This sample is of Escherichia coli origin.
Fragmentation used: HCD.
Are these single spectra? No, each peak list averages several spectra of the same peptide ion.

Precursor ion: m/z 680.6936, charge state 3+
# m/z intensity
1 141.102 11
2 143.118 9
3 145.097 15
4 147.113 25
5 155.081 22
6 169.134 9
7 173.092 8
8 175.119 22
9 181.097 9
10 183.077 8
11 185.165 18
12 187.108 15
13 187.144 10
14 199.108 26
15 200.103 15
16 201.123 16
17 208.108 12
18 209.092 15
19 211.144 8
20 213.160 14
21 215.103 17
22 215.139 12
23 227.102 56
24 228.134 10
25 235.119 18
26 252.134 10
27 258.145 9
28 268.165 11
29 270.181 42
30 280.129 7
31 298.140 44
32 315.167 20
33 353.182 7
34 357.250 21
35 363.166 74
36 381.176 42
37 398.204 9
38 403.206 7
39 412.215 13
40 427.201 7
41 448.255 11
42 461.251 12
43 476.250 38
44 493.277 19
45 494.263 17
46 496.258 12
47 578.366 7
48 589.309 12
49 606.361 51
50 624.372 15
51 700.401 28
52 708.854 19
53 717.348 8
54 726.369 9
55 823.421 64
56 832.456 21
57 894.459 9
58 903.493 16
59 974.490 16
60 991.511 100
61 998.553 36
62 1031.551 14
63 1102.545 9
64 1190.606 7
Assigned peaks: 147.113 (y1) | 461.251 (y3) | 589.309 (y4) | 726.369 (y5) | 823.421 (y6) | 412.215 (y6(2+)) | 894.459 (y7) | 991.511 (y8) | 496.258 (y8(2+)) | 1190.606 (y10) | 708.854 (y12(2+)) | 398.204 (b4) | 624.372 (b6) | 258.145 (y2-NH3) | 974.490 (y8-NH3) | 1102.545 (y9-NH3) | 208.108 (b2-H2O) | 209.092 (b2-NH3) | 280.129 (b3-NH3) | 381.176 (b4-NH3) | 493.277 (b5-H2O) | 494.263 (b5-NH3) | 606.361 (b6-H2O) | 832.456 (b8-H2O) | 903.493 (b9-H2O) | 1031.551 (b10-H2O) | 145.097 (int AT-CO) | 155.081 (int AT-H2O) | 173.092 (int AT) | 187.144 (int TL-CO) | 199.108 (int PE-CO) | 200.103 (int AQ) | 211.144 (int IP) | 215.139 (int TL) | 227.102 (int PE) | 235.119 (int PH) | 298.140 (int PEA) | 403.206 (int PAPH) | 717.348 (int PAPHQW)
Potential peptides:
1) QPATLIPEAQPAPHQWQK	near certain
Modifications: none; Calculated monoisotopic mass: 2039.0589 Da; Matched intensity: 63%; Bond coverage: 10 of 17; Source protein: Anti-sigma-E factor RseA (rseA, P0AFX7); Location: 70-87; Organism: Escherichia coli; Order not fixed by the main ion series: Q1-T4, P7-E8, A9-Q10, W16-Q17